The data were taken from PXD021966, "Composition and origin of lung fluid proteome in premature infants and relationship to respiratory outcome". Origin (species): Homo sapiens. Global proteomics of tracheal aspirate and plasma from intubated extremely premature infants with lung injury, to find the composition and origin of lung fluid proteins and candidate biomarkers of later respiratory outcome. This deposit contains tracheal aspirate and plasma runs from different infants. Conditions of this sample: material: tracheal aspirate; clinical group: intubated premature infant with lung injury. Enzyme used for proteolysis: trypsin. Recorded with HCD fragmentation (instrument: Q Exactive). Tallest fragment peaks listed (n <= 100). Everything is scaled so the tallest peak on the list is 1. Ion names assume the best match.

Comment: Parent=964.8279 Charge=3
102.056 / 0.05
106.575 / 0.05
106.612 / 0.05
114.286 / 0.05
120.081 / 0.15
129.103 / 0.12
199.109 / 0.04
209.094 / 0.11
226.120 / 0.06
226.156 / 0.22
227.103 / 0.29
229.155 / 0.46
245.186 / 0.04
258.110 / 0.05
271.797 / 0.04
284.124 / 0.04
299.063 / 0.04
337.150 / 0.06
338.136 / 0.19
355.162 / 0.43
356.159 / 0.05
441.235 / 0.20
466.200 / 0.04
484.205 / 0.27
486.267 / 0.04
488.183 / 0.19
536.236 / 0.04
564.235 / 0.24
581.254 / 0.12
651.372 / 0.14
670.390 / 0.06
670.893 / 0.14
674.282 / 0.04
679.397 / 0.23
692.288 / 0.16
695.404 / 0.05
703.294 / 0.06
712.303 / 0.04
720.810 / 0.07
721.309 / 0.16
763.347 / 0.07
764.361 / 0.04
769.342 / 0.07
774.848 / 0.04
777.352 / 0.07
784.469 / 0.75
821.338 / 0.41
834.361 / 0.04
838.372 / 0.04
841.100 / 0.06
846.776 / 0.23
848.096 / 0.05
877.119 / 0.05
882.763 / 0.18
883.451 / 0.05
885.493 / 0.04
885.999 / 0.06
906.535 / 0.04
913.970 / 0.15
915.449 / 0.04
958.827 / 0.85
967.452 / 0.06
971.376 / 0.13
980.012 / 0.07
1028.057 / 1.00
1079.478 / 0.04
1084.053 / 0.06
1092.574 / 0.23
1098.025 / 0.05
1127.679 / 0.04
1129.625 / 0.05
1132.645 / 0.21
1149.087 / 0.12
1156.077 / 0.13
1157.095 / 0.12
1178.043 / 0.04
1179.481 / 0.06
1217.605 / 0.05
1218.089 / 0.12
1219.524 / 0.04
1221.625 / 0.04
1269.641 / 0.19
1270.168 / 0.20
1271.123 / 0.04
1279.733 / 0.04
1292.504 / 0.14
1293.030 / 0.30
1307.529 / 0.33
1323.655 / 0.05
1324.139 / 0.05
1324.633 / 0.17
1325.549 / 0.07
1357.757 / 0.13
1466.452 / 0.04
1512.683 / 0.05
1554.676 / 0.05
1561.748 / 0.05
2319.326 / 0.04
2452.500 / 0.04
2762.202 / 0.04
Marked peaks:
  1028.057 y19^2
  958.827 prec-H2O^3
  784.469 y14^2
  229.155 y2
  355.162 b3
  821.338 b7-NH3
  1307.529 b12-H2O
  227.103 PE internal
  484.205 EPEQ internal
  564.235 b5-NH3
  679.397 y12^2
  1092.574 y20^2
  846.776 y23^3
  226.156 PK internal
  1132.645 y10
  441.235 y4
  488.183 PGMSD internal
  338.136 b3-NH3
  1269.641 y23^2
  692.288 b6-NH3
  651.372 y6
  670.893 y12-NH3^2
  581.254 b5
  1218.089 b22-NH3^2
  209.094 b2-NH3
  1325.549 b12
  337.150 b3-H2O
  1084.053 y20-NH3^2
  885.999 y16^2 iso1
  226.120 b2
  670.390 y12-H2O^2
  1323.655 b24-H2O^2
  102.056 imm(E)
  1217.605 b22-H2O^2
  1324.139 b24-NH3^2
  258.110 EQ internal
  885.493 y16^2
  284.124 EPG internal
  199.109 PE-CO internal
  838.372 b7
Sequences that fit:
  QPEPEQEPGMSDPLPKPLRDPLPDPL (0.90)
Elemental formula: C128H202N32O42S
Calculated mass: 2891.4375 Da
Precursor mass error: +8.4 ppm
Organism: Homo sapiens
Cleavage: one end was not made by the enzyme
Stretches of unproven order: Q1-P2, P4-E5, P8-M10, S11-D12, P13-L14, P15-K16, P17-D20, P21-L22, P23-D24, P25-L26